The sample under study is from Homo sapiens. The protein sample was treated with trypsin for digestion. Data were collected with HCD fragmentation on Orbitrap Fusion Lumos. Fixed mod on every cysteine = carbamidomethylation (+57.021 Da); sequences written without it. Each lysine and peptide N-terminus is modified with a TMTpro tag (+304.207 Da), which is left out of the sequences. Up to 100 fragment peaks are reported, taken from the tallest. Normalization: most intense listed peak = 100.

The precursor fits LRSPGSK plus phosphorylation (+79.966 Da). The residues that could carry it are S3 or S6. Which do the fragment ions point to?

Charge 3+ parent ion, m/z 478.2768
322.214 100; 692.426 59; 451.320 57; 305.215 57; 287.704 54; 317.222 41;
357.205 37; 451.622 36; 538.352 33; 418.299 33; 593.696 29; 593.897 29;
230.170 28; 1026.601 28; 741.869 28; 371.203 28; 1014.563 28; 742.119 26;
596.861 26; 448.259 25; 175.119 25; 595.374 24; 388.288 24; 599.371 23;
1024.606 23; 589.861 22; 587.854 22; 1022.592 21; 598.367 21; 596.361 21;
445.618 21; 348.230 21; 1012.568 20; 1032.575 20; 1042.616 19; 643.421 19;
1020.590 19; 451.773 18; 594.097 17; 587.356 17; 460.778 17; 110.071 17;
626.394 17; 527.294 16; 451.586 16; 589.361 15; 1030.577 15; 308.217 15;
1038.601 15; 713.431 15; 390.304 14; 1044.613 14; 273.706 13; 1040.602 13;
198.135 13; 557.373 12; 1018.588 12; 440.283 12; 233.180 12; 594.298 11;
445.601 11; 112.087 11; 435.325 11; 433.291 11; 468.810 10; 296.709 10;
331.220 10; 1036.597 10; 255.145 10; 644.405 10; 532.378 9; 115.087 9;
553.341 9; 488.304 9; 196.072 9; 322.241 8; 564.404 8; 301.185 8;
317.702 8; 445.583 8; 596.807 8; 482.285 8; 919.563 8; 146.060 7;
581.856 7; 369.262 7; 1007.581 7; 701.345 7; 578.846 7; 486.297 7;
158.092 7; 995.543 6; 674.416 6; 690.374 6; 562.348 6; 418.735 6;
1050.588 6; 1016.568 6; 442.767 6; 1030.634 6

It is S3, and not S6, that fits b(3)^2 at 371.203, y(2) at 538.352 and y(4) at 692.426. The site is S3, that is, LRS(ph)PGSK.

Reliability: high
Ions assigned:
b(3)-H3PO4^2	322.214
y(4)	692.426
y(1)	451.320
tag ion	305.215
b(2)^2	287.704
y(2)	538.352
b(1)	418.299
b(3)^2	371.203
y(3)	595.374
precursor-H3PO4^3	445.618
b(3)-H3PO4	643.421
a(1)	390.304
b(2)-NH3	557.373
imm. R-NH3	112.087
y(4)-H2O	674.416
b(6)-H3PO4^2	442.767